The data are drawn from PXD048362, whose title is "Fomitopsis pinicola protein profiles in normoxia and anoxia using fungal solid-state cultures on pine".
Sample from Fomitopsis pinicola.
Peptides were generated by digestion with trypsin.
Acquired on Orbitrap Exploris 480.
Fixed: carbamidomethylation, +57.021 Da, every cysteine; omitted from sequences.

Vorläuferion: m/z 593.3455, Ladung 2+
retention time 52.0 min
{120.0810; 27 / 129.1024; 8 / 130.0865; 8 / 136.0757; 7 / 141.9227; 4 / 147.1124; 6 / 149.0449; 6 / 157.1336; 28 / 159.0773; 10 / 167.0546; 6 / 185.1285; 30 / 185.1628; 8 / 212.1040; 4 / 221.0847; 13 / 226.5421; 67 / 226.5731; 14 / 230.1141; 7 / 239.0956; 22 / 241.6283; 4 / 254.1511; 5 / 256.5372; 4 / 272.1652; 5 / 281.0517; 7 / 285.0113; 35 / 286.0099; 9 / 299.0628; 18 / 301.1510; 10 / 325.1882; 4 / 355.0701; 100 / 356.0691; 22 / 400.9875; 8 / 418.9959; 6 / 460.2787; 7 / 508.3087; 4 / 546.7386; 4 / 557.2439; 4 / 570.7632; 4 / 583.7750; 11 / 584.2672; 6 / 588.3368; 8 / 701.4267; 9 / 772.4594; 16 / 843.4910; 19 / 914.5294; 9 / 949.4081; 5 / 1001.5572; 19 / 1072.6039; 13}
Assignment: IASAAALQALEK
How sure: 99%
PTMs: none; Chemical formula: C52H92N14O17; Theoretical neutral mass: 1184.6765 Da; Intensity explained: 33%; Protein: CCT-beta (DAEQUDRAFT_733229, A0A165L646); Observed mass: 1184.676 Da; Order taken from the database: A9-E11
Labelled peaks: 185.1285 = b2, 157.1336 = a2, 1001.5572 = y10, 843.4910 = y8, 772.4594 = y7, 1072.6039 = y11, 301.1510 = internal ASAA, 701.4267 = y6, 914.5294 = y9, 129.1024 = y1-H2O, 588.3368 = y5, 130.0865 = y1-NH3, 460.2787 = y4, 230.1141 = internal ASA, 147.1124 = y1, 272.1652 = b3, 254.1511 = b3-H2O, 325.1882 = b4-H2O, 212.1040 = internal ASA-H2O